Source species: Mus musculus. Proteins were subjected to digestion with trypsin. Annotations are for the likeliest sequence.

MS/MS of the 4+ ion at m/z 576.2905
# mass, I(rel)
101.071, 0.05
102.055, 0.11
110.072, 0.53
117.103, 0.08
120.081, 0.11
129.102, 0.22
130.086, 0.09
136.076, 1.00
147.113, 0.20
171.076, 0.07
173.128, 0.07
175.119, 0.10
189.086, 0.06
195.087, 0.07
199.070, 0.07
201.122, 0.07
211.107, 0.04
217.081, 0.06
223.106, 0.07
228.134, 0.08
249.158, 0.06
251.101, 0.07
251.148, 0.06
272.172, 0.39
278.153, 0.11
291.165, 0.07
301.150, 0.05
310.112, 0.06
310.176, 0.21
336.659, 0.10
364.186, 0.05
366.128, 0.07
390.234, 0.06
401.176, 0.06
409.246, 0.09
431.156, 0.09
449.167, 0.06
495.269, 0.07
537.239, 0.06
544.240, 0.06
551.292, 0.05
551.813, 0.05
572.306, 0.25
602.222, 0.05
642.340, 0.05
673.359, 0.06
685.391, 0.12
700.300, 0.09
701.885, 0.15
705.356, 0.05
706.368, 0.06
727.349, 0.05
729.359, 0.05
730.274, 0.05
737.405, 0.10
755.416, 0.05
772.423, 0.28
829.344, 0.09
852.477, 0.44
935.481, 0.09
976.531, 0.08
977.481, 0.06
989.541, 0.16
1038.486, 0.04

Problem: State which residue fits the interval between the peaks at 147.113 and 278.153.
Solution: The peaks are 131.040 apart, matching methionine (M) with residue mass 131.040.

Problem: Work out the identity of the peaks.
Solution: 136.076 [Y immonium], 110.072 [H immonium], 852.477 [y7], 129.102 [y1-H2O], 147.113 [y1], 989.541 [y8], 701.885 [y13 2+], 102.055 [E immonium], 278.153 [y2], 737.405 [y14 2+], 130.086 [y1-NH3], 700.300 [b6], 829.344 [b7], 228.134 [b2], 495.269 [y8 2+], 195.087 [int. GH], 310.112 [int. GHD], 537.239 [b5], 251.148 [int. IH], 706.368 [int. PLNLHM], 755.416 [y6], 101.071 [Q immonium], 642.340 [y5], 301.150 [int. GGSV], 551.813 [y9 2+], 211.107 [b2-NH3]

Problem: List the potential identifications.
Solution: {"VQGHDYEAGGSVIHPLNLHMK": "high"}

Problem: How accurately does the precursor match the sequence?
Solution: Using the theoretical m/z of 576.2904, one obtains an error of +0.2 ppm.

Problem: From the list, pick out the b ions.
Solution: b2, b5, b6 and b7.

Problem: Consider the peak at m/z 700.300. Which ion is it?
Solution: The ion observed at m/z 700.300 is b6. It represents the first 6 residues (VQGHDY), charge 1+.